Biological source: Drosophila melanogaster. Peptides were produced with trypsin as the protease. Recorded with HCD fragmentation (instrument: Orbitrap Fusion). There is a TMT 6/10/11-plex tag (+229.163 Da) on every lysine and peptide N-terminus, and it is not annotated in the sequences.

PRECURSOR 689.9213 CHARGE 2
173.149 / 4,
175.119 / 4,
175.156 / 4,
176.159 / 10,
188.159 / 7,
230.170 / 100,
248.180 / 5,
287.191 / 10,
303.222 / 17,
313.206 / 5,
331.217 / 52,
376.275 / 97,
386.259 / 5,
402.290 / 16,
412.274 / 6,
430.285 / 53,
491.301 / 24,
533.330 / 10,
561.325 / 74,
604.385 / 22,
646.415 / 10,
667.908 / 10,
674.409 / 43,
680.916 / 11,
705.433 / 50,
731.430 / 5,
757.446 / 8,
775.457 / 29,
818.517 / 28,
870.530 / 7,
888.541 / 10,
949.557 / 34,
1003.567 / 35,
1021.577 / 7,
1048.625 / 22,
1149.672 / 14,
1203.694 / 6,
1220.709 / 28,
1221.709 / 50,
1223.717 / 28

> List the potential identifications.
TVMITLDK [secure]

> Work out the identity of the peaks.
230.170 -> intact tag, 376.275 -> y1, 561.325 -> b3, 430.285 -> b2, 331.217 -> b1, 705.433 -> y4, 674.409 -> b4, 1003.567 -> b7, 949.557 -> y6, 775.457 -> b5, 818.517 -> y5, 491.301 -> y2, 1048.625 -> y7, 604.385 -> y3, 303.222 -> a1, 402.290 -> a2, 680.916 -> precursor-H2O++, 646.415 -> a4, 533.330 -> a3, 888.541 -> b6, 757.446 -> b5-H2O, 870.530 -> b6-H2O, 412.274 -> b2-H2O

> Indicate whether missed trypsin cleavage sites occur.
It has none.

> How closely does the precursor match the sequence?
Theoretical m/z = 689.9226, thus error = -1.9 ppm.

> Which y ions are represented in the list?
y1, y2, y3, y4, y5, y6 and y7.

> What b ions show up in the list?
b1, b2, b3, b4, b5, b6 and b7.